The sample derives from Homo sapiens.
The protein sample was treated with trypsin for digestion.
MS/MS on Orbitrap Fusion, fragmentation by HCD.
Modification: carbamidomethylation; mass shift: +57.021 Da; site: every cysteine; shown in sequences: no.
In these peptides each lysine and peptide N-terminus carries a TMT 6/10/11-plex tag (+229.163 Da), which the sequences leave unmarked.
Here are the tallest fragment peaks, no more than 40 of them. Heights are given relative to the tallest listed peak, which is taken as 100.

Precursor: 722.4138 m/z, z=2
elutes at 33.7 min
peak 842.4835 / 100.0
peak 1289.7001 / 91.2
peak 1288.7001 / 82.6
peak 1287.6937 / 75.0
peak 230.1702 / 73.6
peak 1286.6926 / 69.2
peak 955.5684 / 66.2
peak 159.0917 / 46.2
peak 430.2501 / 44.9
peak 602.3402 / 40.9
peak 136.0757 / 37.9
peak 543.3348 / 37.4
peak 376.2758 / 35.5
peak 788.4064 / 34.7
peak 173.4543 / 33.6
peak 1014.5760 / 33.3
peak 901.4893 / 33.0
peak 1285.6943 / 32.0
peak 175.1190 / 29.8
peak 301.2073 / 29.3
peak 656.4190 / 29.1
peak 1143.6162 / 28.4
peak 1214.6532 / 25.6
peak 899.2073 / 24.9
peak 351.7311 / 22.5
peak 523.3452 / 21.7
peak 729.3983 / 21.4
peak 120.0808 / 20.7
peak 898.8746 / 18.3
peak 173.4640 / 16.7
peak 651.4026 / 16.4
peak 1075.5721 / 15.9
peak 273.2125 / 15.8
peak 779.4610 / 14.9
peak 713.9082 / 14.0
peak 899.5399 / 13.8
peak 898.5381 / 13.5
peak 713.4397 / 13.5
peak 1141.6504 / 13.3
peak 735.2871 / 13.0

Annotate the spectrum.
y(1): 175.1190
y(5): 602.3402
y(7): 788.4064
y(8): 901.4893
y(9): 1014.5760
y(10): 1143.6162
b(1): 301.2073
b(2): 430.2501
b(3): 543.3348
b(4): 656.4190
b(5): 713.4397
b(6): 842.4835
b(7): 955.5684
b(8): 1141.6504
a(1): 273.2125
immonium W: 159.0917
intact tag: 230.1702

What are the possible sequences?
AELLGELWAGR - 99%

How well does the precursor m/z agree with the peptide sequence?
Taking 722.4115 as the calculated m/z, the error equals +3.2 ppm.

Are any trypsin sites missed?
No, none.

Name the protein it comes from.
Uncharacterized protein C2orf81 (C2orf81, A6NN90), residues 478 to 488.

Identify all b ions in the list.
b1, b2, b3, b4, b5, b6, b7 and b8.